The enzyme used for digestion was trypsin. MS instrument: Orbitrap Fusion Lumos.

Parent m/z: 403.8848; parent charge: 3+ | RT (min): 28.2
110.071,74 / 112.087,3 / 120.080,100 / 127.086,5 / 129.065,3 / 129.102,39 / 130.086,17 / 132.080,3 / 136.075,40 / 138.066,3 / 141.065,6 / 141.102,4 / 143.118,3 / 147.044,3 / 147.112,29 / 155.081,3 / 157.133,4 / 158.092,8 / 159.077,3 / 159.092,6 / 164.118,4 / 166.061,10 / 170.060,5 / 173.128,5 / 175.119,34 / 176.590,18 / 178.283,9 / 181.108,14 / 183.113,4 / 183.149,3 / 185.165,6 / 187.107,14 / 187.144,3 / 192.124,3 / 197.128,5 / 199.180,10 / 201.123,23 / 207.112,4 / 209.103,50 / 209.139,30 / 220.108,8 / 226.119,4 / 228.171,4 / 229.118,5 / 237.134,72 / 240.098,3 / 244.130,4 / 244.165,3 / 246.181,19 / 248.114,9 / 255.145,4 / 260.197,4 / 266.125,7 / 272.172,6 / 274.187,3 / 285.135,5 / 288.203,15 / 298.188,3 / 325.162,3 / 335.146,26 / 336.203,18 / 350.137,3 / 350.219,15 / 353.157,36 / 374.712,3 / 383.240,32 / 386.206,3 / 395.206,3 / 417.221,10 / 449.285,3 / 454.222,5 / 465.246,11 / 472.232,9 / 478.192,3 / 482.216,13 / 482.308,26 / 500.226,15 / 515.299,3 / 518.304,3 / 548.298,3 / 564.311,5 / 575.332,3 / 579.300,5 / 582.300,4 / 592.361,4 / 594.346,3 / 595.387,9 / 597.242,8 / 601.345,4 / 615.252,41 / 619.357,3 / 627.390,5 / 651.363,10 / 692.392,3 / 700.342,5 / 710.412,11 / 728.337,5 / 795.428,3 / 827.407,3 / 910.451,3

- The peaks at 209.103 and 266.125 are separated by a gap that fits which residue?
  gap=57.022; residue=glycine (G); residue mass=57.021

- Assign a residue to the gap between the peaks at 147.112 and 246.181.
  The residue matching the gap of 99.069 is valine (V), residue mass 99.068.

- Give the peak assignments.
  y1 +K = 147.112; y2 +V = 246.181; y3 +H = 383.240; y3^2 = 192.124; y4 +V = 482.308; y5 +I = 595.387; b2 +HA = 209.103; b3 +G = 266.125; b4 +S = 353.157; b5 +F = 500.226; b6 +D = 615.252; b7 +I = 728.337; b8 +V = 827.407; y1-18 = 129.102; y1-17 = 130.086; y2-18 = 228.171; b3-18 = 248.114; b4-18 = 335.146; b5-18 = 482.216; b6-18 = 597.242; a2 = 181.108; a4 = 325.162; a5 = 472.232; a7 = 700.342; internal-AG = 129.065; internal-DI-28 = 201.123; internal-VH-28 = 209.139; internal-DI = 229.118; internal-VH = 237.134; internal-VHV = 336.203; internal-SFD = 350.137; internal-IVH = 350.219; internal-IVHV = 449.285; internal-DIVH = 465.246; immonium H = 110.071; immonium F = 120.080

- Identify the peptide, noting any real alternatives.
  HAGSFDIVHVK (99%)